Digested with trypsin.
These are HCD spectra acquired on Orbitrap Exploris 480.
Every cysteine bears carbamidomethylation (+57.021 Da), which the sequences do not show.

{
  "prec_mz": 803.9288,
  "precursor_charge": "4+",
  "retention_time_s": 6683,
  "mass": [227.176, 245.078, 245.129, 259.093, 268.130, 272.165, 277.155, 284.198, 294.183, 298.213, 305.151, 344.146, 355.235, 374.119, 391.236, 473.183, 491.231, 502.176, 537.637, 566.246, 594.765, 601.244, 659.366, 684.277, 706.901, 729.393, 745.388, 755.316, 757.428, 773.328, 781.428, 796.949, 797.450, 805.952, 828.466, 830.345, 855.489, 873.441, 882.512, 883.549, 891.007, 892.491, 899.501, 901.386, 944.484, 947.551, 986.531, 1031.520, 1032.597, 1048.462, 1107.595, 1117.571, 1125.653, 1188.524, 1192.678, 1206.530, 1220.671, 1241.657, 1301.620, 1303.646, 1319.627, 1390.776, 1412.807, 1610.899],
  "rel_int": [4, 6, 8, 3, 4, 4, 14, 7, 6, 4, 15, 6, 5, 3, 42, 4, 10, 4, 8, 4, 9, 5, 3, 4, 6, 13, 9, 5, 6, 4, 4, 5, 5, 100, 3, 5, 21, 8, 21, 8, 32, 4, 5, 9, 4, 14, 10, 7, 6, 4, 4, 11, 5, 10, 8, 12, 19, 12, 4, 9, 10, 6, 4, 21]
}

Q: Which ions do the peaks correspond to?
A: {"y2": 294.18, "y3": 391.24, "y8": 882.51, "y10": 1125.65, "y13": 1412.81, "y13^2+": 706.90, "y14^2+": 757.43, "y15": 1610.90, "y15^2+": 805.95, "y15^3+": 537.64, "y16^2+": 855.49, "y17^2+": 891.01, "y18^2+": 947.55, "y20^2+": 1032.60, "y24^2+": 1220.67, "b3": 344.15, "b4": 473.18, "b6": 601.24, "b8": 773.33, "b9": 830.35, "b10": 901.39, "b11": 1048.46, "b13": 1206.53, "b14": 1319.63, "y2-NH3": 277.16, "y15-H2O^2+": 796.95, "y15-NH3^2+": 797.45, "b7-H2O": 684.28, "b8-H2O": 755.32, "b13-H2O": 1188.52, "b14-H2O": 1301.62, "int. LI": 227.18, "int. DE": 245.08, "int. PF": 245.13, "int. EE": 259.09, "int. GLI": 284.20, "int. LIA": 298.21, "int. GLIA": 355.24, "int. DEE": 374.12}

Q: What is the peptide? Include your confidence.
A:
* VDEEGATAGAFTGLIAVPTSSLSRPPPSLPFK: almost certain

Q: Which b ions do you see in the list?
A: b3, b4, b6, b8, b9, b10, b11, b13 and b14.